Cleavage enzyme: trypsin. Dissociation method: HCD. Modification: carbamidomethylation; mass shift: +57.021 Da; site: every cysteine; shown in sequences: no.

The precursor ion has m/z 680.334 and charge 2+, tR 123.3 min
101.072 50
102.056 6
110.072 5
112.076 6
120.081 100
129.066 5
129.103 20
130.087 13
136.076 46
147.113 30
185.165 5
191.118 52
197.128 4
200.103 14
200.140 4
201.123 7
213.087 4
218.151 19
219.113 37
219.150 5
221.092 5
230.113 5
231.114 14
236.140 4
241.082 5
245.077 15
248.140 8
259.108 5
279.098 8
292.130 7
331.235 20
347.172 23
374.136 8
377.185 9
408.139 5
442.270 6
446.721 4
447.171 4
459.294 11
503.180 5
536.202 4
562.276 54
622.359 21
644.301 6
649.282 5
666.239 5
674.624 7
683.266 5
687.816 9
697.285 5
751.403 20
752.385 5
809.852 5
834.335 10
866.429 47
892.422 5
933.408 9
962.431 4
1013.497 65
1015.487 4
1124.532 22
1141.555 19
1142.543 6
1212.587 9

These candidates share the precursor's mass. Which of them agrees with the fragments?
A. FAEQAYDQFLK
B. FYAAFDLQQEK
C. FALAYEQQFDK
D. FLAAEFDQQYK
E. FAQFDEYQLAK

E, which is FAQFDEYQLAK. Per candidate, the matched b and y ions number 4 for A, 2 for B, 4 for C, 2 for D and 12 for E.

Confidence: firm, 99%
Peak labels:
imm(Q)	101.072
imm(E)	102.056
imm(F)	120.081
y1-H2O	129.103
y1-NH3	130.087
imm(Y)	136.076
y1	147.113
a2	191.118
int. AQ	200.103
y2-H2O	200.140
y2-NH3	201.123
y2	218.151
b2	219.113
int. DE	245.077
int. YQ	292.130
y3	331.235
b3	347.172
int. DEY	408.139
y4-NH3	442.270
y4	459.294
int. DEYQ	536.202
y9-H2O^2	562.276
y5	622.359
y6	751.403
y7	866.429
y8	1013.497
y9-NH3	1124.532
y9	1141.555
y10	1212.587